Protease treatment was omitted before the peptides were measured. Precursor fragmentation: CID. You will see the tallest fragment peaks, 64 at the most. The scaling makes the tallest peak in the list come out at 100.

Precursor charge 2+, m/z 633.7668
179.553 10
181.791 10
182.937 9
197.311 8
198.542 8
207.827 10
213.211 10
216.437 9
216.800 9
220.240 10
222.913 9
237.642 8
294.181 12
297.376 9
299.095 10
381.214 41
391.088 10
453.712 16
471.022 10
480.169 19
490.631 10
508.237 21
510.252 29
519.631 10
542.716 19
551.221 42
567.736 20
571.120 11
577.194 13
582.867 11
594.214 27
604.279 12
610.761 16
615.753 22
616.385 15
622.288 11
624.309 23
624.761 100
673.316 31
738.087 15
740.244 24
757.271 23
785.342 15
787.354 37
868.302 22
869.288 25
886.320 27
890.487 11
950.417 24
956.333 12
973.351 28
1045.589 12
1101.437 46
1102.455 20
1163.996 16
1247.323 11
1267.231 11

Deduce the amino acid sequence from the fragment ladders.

Precursor neutral mass is 1265.519 Da (m/z 633.7668, charge state 2+).

The y-ion series, read from the C-terminus, with a start of 19.018 (water plus a proton):
y2 294.181: +275.163 = a gap that may be F + K (this step gives no order)
y3 381.214: +87.033 = S
y4 510.252: +129.038 = E
y5 673.316: +163.064 = Y
y6 787.354: +114.038 = N
y7 950.417: +163.063 = Y
End of the y ladder to MH+: 316.11 = an unread stretch

From the N-terminus, the b series, with one proton (1.007) as its origin:
b ion 480.169: +479.162 = an unread stretch
b ion 594.214: +114.045 = N
b ion 757.271: +163.057 = Y
b ion 886.320: +129.049 = E
b ion 973.351: +87.031 = S
b ion 1101.437: +128.086 = K
Delta mass, final b ion to full peptide (MH+ minus water): 147.08 = F

That gives <gap 316.11>YNYESKF; these steps do not settle the rest.

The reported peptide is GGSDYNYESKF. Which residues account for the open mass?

316.11: GGSD, 316.102 by calculation
Peptide mass: 1265.520 Da (calculated).

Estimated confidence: 99%
Fragment annotation: 294.181 y2 | 299.095 b4-18 | 381.214 y3 | 480.169 b5 | 508.237 YESK internal | 510.252 y4 | 542.716 b10-17^2 | 551.221 b10^2 | 567.736 y9-18^2 | 577.194 b6-17 | 594.214 b6 | 624.761 p-18^2 | 673.316 y5 | 740.244 b7-17 | 757.271 b7 | 787.354 y6 | 868.302 b8-18 | 869.288 b8-17 | 886.320 b8 | 950.417 y7 | 956.333 b9-17 | 973.351 b9 | 1101.437 b10